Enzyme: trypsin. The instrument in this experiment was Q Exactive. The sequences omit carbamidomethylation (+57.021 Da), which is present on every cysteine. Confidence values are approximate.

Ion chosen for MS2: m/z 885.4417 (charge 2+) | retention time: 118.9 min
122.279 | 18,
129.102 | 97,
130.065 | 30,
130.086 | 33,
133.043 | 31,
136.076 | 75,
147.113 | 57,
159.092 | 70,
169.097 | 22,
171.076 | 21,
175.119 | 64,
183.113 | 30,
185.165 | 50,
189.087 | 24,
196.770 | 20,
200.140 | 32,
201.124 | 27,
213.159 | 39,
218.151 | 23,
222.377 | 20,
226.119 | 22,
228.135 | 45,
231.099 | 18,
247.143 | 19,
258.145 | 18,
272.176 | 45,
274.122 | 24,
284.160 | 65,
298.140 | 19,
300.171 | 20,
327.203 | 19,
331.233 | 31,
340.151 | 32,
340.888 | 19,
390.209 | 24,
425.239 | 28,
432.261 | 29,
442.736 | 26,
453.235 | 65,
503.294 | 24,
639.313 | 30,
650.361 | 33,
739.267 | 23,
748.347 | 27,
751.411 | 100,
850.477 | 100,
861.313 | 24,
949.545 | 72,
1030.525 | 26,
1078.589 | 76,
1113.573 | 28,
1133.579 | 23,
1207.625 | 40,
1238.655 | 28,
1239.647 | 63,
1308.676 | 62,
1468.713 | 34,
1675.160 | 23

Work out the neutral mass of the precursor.
1768.869 Da, which is the difference m/z − 1.00728 multiplied by 2.

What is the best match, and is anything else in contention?
STLCTEEVVTFLNTR - 0.99

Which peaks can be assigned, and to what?
  133.04 C(cam) immonium
  171.08 b2-H2O
  175.12 y1
  189.09 b2
  284.16 b3-H2O
  390.21 y3
  503.29 y4
  650.36 y5
  751.41 y6
  850.48 y7
  949.55 y8
  1078.59 y9
  1207.63 y10
  1308.68 y11
  1468.71 y12